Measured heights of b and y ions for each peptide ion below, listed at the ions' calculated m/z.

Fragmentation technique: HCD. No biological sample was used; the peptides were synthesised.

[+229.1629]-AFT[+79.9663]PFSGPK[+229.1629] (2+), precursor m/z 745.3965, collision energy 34
301.21:0.29 = b1
376.28:0.12 = y1
431.26:0.01 = y6(2+)
448.28:0.22 = b2
473.33:0.22 = y2
530.35:0.26 = y3
617.38:0.26 = y4
629.29:0.02 = b3
764.45:0.08 = y5
861.50:1.00 = y6
873.41:0.02 = b5

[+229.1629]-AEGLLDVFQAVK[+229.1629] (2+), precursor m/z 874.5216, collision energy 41
301.21:0.35 = b1
376.28:0.66 = y1
430.25:0.39 = b2
475.34:0.29 = y2
487.27:0.48 = b3
546.38:0.28 = y3
600.36:0.47 = b4
674.44:0.12 = y4
713.44:0.19 = b5
821.51:0.14 = y5
828.47:1.00 = b6
920.58:0.10 = y6
927.53:0.25 = b7
1035.60:0.05 = y7
1074.60:0.12 = b8
1148.69:0.03 = y8
1202.66:0.10 = b9
1273.70:0.06 = b10
1318.79:0.02 = y10
1372.77:0.02 = b11

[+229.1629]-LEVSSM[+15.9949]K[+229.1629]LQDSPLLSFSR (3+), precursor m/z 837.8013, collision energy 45
175.12:0.49 = y1
262.15:0.11 = y2
343.25:0.54 = b1
409.22:0.09 = y3
472.30:0.95 = b2
496.25:0.17 = y4
571.37:0.35 = b3
609.34:0.11 = y5
625.36:0.04 = b7(2+)
658.40:0.20 = b4
681.91:0.02 = b8(2+)
722.42:0.05 = y6
745.43:0.15 = b5
803.45:0.05 = b10(2+)
810.47:0.08 = y12(2+)
819.47:0.31 = y7
895.49:0.02 = b12(2+)
906.50:1.00 = y8
1021.53:0.12 = y9
1149.59:0.09 = y10
1262.67:0.09 = y11

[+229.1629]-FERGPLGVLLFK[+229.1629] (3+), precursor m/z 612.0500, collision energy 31
262.18:0.03 = y2(2+)
318.72:0.04 = y3(2+)
331.69:0.17 = b3(2+)
360.21:0.11 = b4(2+)
375.26:0.02 = y4(2+)
376.28:0.40 = y1
377.24:0.03 = b1
408.73:0.02 = b5(2+)
465.27:0.10 = b6(2+)
493.78:0.14 = b7(2+)
506.28:0.08 = b2
523.34:1.00 = y2
543.32:0.35 = b8(2+)
586.88:0.02 = y9(2+)
599.86:0.77 = b9(2+)
636.43:0.70 = y3
656.40:0.67 = b10(2+)
662.38:0.03 = b3
664.93:0.13 = y10(2+)
729.46:0.07 = y11(2+)
729.94:0.20 = b11(2+)
749.51:0.39 = y4
905.60:0.11 = y6
929.54:0.03 = b6
986.56:0.04 = b7
1085.63:0.12 = b8
1115.74:0.05 = y8
1198.71:0.09 = b9
1458.87:0.02 = b11

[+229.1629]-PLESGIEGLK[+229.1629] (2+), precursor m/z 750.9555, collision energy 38
327.22:0.06 = b1
376.28:1.00 = y1
440.31:0.53 = b2
489.36:0.19 = y2
546.38:0.87 = y3
569.35:0.85 = b3
656.38:0.26 = b4
675.42:0.45 = y4
713.40:0.36 = b5
788.51:0.12 = y5
826.49:0.29 = b6
845.53:0.29 = y6
932.56:0.43 = y7
955.53:0.32 = b7
1012.55:0.18 = b8
1061.60:0.20 = y8
1125.64:0.14 = b9
1174.69:0.08 = y9

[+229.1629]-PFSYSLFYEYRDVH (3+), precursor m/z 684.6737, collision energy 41
156.08:1.00 = y1
255.15:0.12 = y2
370.17:0.02 = y3
474.29:0.17 = b2
526.27:0.04 = y4
561.32:0.43 = b3
689.34:0.16 = y5
724.39:0.27 = b4
811.42:0.43 = b5
818.38:0.11 = y6
841.92:0.02 = b11(2+)
899.44:0.06 = b12(2+)
924.50:0.11 = b6
981.44:0.17 = y7
1071.57:0.05 = b7
1128.51:0.09 = y8

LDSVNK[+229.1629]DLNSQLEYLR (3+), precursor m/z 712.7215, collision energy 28
175.12:0.50 = y1
229.12:0.75 = b2
288.20:0.25 = y2
316.15:0.50 = b3
451.27:0.25 = y3
501.28:0.25 = b7(2+)
580.31:0.50 = y4
693.39:0.75 = y5
804.45:0.50 = y11(2+)
821.45:0.25 = y6
861.47:1.00 = y12(2+)
908.48:0.75 = y7
954.52:0.50 = y14(2+)
1022.53:0.75 = y8

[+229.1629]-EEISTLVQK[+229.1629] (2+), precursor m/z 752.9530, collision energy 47
359.21:0.63 = b1
376.28:0.29 = y1
488.26:1.00 = b2
504.33:0.25 = y2
601.34:0.32 = b3
603.40:0.16 = y3
688.37:0.36 = b4
716.49:0.06 = y4
789.42:0.30 = b5
902.50:0.14 = b6
904.57:0.05 = y6
1001.57:0.05 = b7

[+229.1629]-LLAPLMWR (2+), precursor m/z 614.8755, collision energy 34
175.12:0.97 = y1
343.25:1.00 = b1
361.20:0.11 = y2
456.34:0.52 = b2
492.24:0.04 = y3
527.38:0.76 = b3
605.32:0.01 = y4
624.43:0.05 = b4
702.38:0.19 = y5
737.51:0.31 = b5
773.41:0.17 = y6
868.55:0.27 = b6
886.50:0.28 = y7
1054.63:0.06 = b7

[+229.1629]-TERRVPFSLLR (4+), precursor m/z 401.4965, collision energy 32
175.12:0.31 = y1
201.15:0.01 = y3(2+)
258.16:0.12 = b4(3+)
288.20:0.29 = y2
291.18:0.01 = b5(3+)
308.68:0.01 = b3(2+)
323.53:0.02 = b6(3+)
331.22:0.04 = b1
366.72:0.03 = y6(2+)
372.56:0.02 = b7(3+)
381.91:0.12 = y9(3+)
386.73:0.07 = b4(2+)
401.29:1.00 = y3
401.57:0.15 = b8(3+)
424.92:0.02 = y10(3+)
439.26:0.08 = b9(3+)
460.26:0.07 = b2
476.96:0.06 = b10(3+)
484.80:0.02 = b6(2+)
488.32:0.64 = y4
494.31:0.03 = y8(2+)
558.33:0.03 = b7(2+)
601.85:0.11 = b8(2+)
616.36:0.01 = b3
635.39:0.16 = y5
636.88:0.01 = y10(2+)
658.39:0.06 = b9(2+)
714.93:0.01 = b10(2+)
732.44:0.16 = y6
831.51:0.02 = y7